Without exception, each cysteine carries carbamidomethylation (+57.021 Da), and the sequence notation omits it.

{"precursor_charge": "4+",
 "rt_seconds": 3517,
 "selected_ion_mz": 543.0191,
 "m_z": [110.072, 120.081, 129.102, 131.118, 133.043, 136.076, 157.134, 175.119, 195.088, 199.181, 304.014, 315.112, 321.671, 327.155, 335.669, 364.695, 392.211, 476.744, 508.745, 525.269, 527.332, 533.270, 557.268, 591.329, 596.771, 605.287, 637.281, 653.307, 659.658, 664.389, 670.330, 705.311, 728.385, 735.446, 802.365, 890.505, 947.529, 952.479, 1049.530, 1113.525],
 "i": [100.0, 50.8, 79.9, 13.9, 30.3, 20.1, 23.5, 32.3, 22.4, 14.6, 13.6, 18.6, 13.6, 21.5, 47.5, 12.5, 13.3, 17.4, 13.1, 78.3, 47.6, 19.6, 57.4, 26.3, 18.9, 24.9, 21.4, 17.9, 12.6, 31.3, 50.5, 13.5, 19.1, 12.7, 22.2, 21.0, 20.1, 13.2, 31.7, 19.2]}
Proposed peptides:
1. KFEGAHLLCPGCAHGM(ox)IVR	almost certain, 99%
Elemental formula: C93H149N29O25S3
Theoretical neutral mass: 2168.0442 Da
Precursor error: +1.4 ppm
Explained intensity: 74%
Cleavages seen: 9 of 18
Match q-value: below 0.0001
Organism: Helicobacter cinaedi
Assignments: 175.119 is y1, 591.329 is y5, 728.385 is y6, 364.695 is y6^2, 508.745 is y9^2, 1113.525 is y10, 557.268 is y10^2, 637.281 is y11^2, 533.270 is b5, 670.330 is b6, 335.669 is b6^2, 392.211 is b7^2, 527.332 is y5-CH4SO, 664.389 is y6-CH4SO, 952.479 is y9-CH4SO, 476.744 is y9-CH4SO^2, 1049.530 is y10-CH4SO, 525.269 is y10-CH4SO^2, 605.287 is y11-CH4SO^2, 653.307 is b6-NH3, 327.155 is b6-NH3^2, 195.088 is int(HG), 315.112 is int(CPG), 110.072 is imm(H), 120.081 is imm(F), 133.043 is imm(C(cam))

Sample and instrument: In terms of species, the sample is from Helicobacter cinaedi CCUG 18818 = ATCC BAA-847. Conditions of this sample: strain: ATCC BAA-847. The protease here was trypsin. Analysis was carried out on Q Exactive HF.